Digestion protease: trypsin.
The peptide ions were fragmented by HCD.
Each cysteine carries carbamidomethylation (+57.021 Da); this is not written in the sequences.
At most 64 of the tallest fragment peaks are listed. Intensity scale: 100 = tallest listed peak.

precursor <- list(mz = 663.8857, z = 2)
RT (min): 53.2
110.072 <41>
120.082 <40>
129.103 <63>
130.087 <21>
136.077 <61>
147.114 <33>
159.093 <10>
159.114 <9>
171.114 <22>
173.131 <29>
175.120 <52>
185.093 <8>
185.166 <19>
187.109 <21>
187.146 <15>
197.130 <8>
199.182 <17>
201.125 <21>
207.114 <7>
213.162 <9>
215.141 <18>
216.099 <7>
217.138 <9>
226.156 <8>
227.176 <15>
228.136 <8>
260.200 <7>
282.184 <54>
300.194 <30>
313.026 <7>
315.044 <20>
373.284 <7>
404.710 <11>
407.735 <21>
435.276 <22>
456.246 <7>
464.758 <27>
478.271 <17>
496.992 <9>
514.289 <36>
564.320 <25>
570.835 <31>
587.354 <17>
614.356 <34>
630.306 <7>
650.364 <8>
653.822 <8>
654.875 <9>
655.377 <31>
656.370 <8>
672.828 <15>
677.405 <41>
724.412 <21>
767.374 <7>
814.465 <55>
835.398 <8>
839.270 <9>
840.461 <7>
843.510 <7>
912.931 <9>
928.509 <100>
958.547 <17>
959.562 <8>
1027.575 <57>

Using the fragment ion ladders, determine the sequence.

A precursor at m/z 663.8857 with charge 2+ means a neutral mass of 1325.757 Da.

y fragments, read from the C-terminus, starting with one water and one proton (19.018):
y1 175.120: +156.102 = R
y3 435.276: +260.156 = possibly F + L/I
y4 564.320: +129.044 = E
y5 677.405: +113.085 = L/I
y6 814.465: +137.060 = H
y7 928.509: +114.044 = N
y8 1027.575: +99.066 = V
What is left from the last y ion to MH+: 299.19 = a gap, not read here

b series, read from the N-terminus, beginning at a proton (1.007):
b2 187.109: +186.102 = possibly S + V
b3 300.194: +113.085 = L/I
b 650.364: +350.170 = a gap, not read here

Together the steps give [186.102]LVNHLE[260.156]R, with each open stretch written as its mass. I and L are not distinguished.

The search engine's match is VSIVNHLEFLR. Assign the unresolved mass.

VS weighs 186.100, for the gap of 186.102.
FL weighs 260.152, for the gap of 260.156.
Its calculated mass is 1325.746 Da, and the precursor gives 1325.757.

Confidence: high, 99%
Ion assignments: 110.072 immonium H | 120.082 immonium F | 159.114 a2 | 173.131 int. SI-CO | 175.120 y1 | 185.166 int. IV-CO | 187.109 b2 | 201.125 int. SI | 213.162 int. IV | 282.184 b3-H2O | 300.194 b3 | 407.735 y6++ | 435.276 y3 | 456.246 y7-NH3++ | 464.758 y7++ | 514.289 y8++ | 564.320 y4 | 570.835 y9++ | 614.356 y10++ | 650.364 b6 | 654.875 precursor-H2O++ | 655.377 precursor-NH3++ | 677.405 y5 | 814.465 y6 | 928.509 y7 | 1027.575 y8